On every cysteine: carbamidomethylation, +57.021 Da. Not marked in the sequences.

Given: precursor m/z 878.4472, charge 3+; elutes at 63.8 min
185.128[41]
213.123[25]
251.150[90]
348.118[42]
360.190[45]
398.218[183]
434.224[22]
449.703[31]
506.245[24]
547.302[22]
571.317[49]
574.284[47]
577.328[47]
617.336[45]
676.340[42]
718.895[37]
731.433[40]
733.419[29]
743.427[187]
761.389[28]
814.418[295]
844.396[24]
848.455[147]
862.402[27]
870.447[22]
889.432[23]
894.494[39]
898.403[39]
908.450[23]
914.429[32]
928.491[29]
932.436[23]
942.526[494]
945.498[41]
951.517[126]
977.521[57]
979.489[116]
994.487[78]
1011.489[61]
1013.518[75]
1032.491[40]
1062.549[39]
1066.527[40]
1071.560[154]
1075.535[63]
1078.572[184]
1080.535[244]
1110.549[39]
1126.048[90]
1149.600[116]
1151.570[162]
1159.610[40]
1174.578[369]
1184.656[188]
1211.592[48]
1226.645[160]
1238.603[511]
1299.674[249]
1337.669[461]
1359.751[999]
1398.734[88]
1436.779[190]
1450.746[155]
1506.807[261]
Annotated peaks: 1238.603: y12, 1337.669: y13, 1174.578: y22++, 1080.535: y10, 1151.570: y11, 1450.746: y14, 979.489: y9, 1126.048: y21++, 1075.535: y20++, 577.328: y5, 185.128: b2, 1066.527: y20-H2O++, 733.419: y7
Peptide matches:
1. LATPTYGDLNHLVSATMS[+27.9949]GVTTSLR	90%
Mods: formylation on S18 | Mass error: +1.2 ppm | Bond coverage: 12 of 24 | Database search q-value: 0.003 | Species: Bos taurus | Observed mass: 2632.320 Da

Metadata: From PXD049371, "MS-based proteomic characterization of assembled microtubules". The sample material stems from Bos taurus. The digest was prepared with trypsin. Measurements were performed with Q Exactive HF as the instrument.